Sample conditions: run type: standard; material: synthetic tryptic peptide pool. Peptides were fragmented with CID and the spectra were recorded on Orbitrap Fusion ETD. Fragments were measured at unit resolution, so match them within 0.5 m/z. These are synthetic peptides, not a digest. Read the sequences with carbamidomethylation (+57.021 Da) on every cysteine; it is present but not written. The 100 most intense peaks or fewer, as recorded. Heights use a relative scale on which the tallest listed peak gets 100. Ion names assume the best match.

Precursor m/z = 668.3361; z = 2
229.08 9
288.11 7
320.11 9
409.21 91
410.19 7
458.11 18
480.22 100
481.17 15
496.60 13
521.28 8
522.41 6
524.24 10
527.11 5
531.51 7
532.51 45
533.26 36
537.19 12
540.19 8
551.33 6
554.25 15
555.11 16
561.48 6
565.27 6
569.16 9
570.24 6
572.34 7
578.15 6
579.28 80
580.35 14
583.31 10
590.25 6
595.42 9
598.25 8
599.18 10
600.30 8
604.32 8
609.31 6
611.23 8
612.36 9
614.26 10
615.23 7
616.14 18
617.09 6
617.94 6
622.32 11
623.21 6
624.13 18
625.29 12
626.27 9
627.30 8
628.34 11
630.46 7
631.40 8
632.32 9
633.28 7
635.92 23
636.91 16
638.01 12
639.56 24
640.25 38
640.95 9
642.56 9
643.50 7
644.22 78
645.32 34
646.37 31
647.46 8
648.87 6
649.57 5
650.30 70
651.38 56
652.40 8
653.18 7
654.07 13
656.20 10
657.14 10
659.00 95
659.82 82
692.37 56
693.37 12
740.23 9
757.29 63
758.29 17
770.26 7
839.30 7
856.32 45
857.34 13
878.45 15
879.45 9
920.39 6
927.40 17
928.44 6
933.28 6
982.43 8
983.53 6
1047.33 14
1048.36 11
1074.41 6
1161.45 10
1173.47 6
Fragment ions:
409.21 y3 +PHR
480.22 y4 +A
579.28 y5 +V
692.37 y6 +I
878.45 y7 +W
554.25 y9^2+ +DN
229.08 b1 +(+42.01)-W
458.11 b3 +DN
644.22 b4 +W
757.29 b5 +I
856.32 b6 +V
927.40 b7 +A
1161.45 b9 +PH
740.23 b5-17
839.30 b6-17
616.14 a4
659.00 p-18^2+
410.19 y3 isotope
481.17 y4 isotope
580.35 y5 isotope
645.32 b4 isotope
693.37 y6 isotope
758.29 b5 isotope
857.34 b6 isotope
879.45 y7 isotope
928.44 b7 isotope
Candidates:
* (+42.01)-WDNWIVAPHR - 0.90
Modifications: acetylation on the N-terminus
Chemical formula: C63H86N18O15
Theoretical neutral mass: 1334.6520 Da
Precursor error: +4.2 ppm
Matched intensity: 47%
Cleavages seen: 7 of 9
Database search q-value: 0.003
Measured neutral mass: 1334.658 Da